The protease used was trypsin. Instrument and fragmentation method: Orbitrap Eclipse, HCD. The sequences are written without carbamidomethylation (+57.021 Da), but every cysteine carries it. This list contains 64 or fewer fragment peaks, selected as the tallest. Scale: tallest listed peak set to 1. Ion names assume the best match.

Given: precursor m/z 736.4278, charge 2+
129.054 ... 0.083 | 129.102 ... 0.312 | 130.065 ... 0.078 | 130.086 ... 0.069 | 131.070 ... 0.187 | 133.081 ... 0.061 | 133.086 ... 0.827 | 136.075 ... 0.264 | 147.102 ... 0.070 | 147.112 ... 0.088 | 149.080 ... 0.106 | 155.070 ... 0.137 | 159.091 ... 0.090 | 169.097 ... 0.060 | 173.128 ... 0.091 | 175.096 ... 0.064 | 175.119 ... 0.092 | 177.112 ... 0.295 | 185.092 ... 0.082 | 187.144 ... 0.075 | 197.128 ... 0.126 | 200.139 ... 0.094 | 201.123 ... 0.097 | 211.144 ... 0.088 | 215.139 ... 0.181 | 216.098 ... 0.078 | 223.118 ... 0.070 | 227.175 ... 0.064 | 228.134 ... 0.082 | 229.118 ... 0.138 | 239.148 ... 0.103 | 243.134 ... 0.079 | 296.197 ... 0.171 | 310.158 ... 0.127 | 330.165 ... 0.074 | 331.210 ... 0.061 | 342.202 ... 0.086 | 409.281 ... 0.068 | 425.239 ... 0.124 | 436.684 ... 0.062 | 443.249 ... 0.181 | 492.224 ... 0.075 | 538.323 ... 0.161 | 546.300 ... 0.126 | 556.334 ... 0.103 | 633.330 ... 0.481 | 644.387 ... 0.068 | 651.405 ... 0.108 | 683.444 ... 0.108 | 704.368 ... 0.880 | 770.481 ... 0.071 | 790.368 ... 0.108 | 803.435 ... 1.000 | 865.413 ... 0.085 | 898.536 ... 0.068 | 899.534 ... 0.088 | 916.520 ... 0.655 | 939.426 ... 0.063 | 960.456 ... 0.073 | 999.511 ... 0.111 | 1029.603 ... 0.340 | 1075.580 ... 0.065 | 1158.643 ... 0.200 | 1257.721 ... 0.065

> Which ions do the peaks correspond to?
- int TV-CO, 173.128
- y(1), 175.119
- a(2), 187.144
- b(2)-H2O, 197.128
- int QV-CO, 200.139
- int TV, 201.123
- b(2), 215.139
- int SQ, 216.098
- int LL, 227.175
- int QV, 228.134
- int VE, 229.118
- int EL, 243.134
- b(3)-H2O, 296.197
- int TVE, 330.165
- y(3), 331.210
- int VEL, 342.202
- b(4)-H2O, 425.239
- b(4), 443.249
- b(5)-H2O, 538.323
- y(5), 546.300
- b(5), 556.334
- y(6), 633.330
- b(6)-H2O, 651.405
- y(7), 704.368
- y(8), 803.435
- y(9), 916.520
- y(10), 1029.603
- y(11), 1158.643
- y(12), 1257.721

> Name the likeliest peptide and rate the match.
LTVELLVASSQVGR - 0.99